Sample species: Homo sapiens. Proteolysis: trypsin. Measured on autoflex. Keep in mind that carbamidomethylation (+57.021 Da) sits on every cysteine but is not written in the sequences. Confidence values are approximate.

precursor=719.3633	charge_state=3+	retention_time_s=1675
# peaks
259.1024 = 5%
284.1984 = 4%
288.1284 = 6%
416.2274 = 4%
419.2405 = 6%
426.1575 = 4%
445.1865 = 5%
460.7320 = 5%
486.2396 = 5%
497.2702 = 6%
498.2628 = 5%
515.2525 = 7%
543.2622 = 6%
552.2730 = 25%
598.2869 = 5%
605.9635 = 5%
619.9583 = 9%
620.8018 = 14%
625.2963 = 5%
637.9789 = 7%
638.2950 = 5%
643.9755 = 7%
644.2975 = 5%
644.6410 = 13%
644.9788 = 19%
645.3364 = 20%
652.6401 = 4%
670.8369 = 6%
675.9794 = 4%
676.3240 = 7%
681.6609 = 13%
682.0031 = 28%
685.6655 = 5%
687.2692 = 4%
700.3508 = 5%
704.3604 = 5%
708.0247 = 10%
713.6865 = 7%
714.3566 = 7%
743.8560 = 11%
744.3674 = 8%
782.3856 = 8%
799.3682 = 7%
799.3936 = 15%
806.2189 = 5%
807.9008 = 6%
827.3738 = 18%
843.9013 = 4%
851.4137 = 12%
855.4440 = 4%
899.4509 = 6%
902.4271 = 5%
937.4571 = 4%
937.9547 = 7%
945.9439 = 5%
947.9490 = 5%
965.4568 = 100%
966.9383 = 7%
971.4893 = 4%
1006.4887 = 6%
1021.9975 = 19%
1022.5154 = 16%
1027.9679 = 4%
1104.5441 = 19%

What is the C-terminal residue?
The residue is arginine (R).

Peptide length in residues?
Its length is 19 residues.

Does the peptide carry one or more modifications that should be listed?
No reportable modification.

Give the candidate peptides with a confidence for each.
LLGGNSQFVHPSHHPEIMR [secure, 99%]

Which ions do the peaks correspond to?
419.2405 = y3 | 645.3364 = y5 | 1006.4887 = y8 | 552.2730 = y9 2+ | 620.8018 = y10 2+ | 807.9008 = y13 2+ | 851.4137 = y14 2+ | 965.4568 = y17 2+ | 643.9755 = y17 3+ | 1021.9975 = y18 2+ | 284.1984 = b3 | 902.4271 = y7-NH3 | 543.2622 = y9-H2O 2+ | 899.4509 = b9-NH3 | 713.6865 = p-NH3 3+ | 259.1024 = internal GNS